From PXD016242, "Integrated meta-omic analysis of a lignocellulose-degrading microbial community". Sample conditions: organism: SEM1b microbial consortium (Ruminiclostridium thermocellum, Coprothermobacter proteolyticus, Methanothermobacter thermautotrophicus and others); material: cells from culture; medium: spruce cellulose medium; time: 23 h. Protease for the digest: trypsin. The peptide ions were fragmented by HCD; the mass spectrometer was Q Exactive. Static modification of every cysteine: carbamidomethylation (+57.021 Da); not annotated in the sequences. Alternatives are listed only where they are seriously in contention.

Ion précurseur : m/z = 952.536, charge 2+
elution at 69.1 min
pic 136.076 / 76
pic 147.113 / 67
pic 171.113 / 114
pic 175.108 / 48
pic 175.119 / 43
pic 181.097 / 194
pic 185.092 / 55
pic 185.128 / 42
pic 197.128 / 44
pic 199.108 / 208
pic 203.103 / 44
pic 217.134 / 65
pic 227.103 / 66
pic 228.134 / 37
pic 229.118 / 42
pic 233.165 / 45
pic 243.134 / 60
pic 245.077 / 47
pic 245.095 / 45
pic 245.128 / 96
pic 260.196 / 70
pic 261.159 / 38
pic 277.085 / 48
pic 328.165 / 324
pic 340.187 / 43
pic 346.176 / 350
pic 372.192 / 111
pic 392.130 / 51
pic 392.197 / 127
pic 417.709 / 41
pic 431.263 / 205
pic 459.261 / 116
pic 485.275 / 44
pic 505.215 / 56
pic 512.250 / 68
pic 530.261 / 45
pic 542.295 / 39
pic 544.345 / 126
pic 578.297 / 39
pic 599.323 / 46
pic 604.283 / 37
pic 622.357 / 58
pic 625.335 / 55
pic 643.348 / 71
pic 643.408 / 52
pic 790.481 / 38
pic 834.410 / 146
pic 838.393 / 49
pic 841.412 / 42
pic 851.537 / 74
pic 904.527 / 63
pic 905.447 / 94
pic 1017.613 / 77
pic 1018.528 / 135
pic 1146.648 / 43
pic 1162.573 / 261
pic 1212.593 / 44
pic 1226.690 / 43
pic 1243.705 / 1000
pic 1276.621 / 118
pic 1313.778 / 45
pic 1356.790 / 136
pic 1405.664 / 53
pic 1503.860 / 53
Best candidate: TTPTFLPELNFVLGGGLK
Confidence: firm, 99%
Molecular formula: C90H142N20O25; Monoisotopic mass: 1903.0455 Da; Matched intensity: 51%; Bond coverage: 13 of 17; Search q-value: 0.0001; Protein: DNA repair protein (radA, B5Y8V7); Location: 56-73; Taxon: Coprothermobacter proteolyticus; Neutral mass: 1903.057 Da
Ion assignments:
mz,ion
1243.705,y12
346.176,int PTF
328.165,int PTF-H2O
431.263,y5
1356.790,y13
544.345,y6
459.261,int PTFL
1017.613,y10
643.348,b6-H2O
260.196,y2
147.113,y1
904.527,y9
622.357,y12²⁺
185.092,b2-H2O
1503.860,y14
643.408,y7
175.108,a2
530.261,b5-H2O
203.103,b2
340.187,int LPE
1146.648,y11
1226.690,y12-NH3
790.481,y8
228.134,int LGG